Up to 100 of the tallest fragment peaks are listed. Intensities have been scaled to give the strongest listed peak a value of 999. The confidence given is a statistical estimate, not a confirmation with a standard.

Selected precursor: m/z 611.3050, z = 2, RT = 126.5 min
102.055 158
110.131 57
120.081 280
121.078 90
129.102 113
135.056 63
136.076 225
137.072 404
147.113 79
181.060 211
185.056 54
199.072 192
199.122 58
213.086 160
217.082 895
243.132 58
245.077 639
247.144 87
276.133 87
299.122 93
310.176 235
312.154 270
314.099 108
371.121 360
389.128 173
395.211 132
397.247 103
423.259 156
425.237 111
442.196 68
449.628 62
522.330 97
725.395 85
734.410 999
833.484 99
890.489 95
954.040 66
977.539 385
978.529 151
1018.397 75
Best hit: DESGVPDVLYK (prob. 99%)
Modified residues: none
Theoretical neutral mass: 1220.5925 Da
Precursor mass error: +2.4 ppm
Bond coverage: 8 of 10
Assigned peaks: imm E 102.055, y1-H2O 129.102, imm Y 136.076, y1 147.113, int. PD 213.086, a2 217.082, b2 245.077, y2 310.176, int. VPD 312.154, b3-H2O 314.099, b4-H2O 371.121, b4 389.128, y3 423.259, int. PDVL 425.237, y4 522.330, y6 734.410, y7 833.484, y8 890.489, y9 977.539

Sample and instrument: In terms of species, the sample is from Physcomitrium patens. Digestion protease: trypsin. Mass spectrometer: Q Exactive. Fragmentation method: HCD.